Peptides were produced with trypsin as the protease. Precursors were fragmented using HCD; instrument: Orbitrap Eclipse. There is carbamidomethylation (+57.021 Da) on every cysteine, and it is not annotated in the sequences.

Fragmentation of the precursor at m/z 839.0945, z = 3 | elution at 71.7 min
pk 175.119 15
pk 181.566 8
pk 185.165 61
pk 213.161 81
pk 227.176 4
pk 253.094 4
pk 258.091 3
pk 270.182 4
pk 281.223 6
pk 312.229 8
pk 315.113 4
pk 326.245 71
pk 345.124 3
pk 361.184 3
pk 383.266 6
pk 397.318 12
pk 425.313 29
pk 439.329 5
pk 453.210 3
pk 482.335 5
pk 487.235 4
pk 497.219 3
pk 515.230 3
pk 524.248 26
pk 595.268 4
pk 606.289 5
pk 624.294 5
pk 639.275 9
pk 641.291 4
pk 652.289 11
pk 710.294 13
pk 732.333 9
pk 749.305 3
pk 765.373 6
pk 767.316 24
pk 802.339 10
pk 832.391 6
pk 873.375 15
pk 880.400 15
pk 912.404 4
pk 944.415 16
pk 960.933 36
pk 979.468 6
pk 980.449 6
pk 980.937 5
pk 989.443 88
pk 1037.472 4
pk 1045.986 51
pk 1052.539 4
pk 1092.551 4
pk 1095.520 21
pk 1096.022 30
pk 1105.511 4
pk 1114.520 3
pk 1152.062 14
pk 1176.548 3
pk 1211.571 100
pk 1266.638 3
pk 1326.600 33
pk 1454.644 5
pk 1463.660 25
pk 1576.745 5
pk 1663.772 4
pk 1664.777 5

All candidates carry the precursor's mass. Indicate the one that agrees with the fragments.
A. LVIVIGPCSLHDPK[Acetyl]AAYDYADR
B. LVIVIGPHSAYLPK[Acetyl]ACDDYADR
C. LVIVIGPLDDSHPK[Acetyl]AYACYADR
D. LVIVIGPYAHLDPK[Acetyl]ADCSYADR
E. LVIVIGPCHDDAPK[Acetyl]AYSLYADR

Choose A, LVIVIGPCSLHDPK[Acetyl]AAYDYADR. Matched b and y ions by option: 25 for A, 13 for B, 12 for C, 12 for D and 14 for E.

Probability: 99%
Fragment matches:
1211.57  y10
989.44  y17 2+
213.16  b2
326.25  b3
185.17  a2
1045.99  y18 2+
960.93  y16 2+
1326.60  y11
1096.02  y19 2+ 13C
425.31  b4
524.25  y4
1463.66  y12
1095.52  y19 2+
944.42  y8
175.12  y1
873.38  y7
1152.06  y20 2+
710.29  int(PCSLHD)
397.32  a4
802.34  y6
732.33  y12 2+
639.28  y5
312.23  int(VIV)
383.27  int(IVIG)
832.39  y14 2+
606.29  y10 2+
980.94  y17-NH3 2+
1576.75  y13
1664.78  y14 13C
1037.47  y18-NH3 2+
315.11  int(GPC)
1663.77  y14
253.09  int(HD)
595.27  int(PCSLH)
912.40  y15 2+
270.18  int(VIG)
1114.52  y9
453.21  int(SLHD)
258.09  int(PC)
361.18  y3
345.12  int(PCS)